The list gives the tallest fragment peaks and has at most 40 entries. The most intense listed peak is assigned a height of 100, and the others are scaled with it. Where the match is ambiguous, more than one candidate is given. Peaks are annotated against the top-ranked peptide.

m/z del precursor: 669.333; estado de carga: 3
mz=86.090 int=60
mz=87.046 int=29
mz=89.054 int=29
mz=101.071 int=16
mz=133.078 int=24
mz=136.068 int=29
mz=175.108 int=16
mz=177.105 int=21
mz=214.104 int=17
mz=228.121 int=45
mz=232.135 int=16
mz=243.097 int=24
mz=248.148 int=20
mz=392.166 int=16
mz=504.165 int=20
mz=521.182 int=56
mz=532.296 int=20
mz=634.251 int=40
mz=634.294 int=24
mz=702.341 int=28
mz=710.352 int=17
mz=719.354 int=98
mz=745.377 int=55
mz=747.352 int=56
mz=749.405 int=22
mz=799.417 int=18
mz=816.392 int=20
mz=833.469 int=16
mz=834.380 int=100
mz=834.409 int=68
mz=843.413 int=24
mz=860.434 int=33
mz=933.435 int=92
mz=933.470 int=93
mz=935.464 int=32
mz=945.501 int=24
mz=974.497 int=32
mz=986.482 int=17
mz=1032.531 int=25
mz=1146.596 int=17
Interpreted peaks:
y6: 719.354
y7 +D: 834.409
y8 +V: 933.470
y9 +V: 1032.531
y10 +N: 1146.596
b4: 521.182
b5 +L: 634.294
b6 +I: 747.352
b7 +L: 860.434
b8 +N: 974.497
y6-NH3: 702.341
y7-H2O: 816.392
b4-NH3: 504.165
b7-NH3: 843.413
immonium Q: 101.071
Assignment: (cam)-GQYDLILNVVDSTNLER
ID confidence: 70%
Observed mass: 2004.977 Da

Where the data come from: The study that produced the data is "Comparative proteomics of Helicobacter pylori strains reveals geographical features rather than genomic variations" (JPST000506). The sample: organism: Helicobacter pylori. Proteins were digested with trypsin.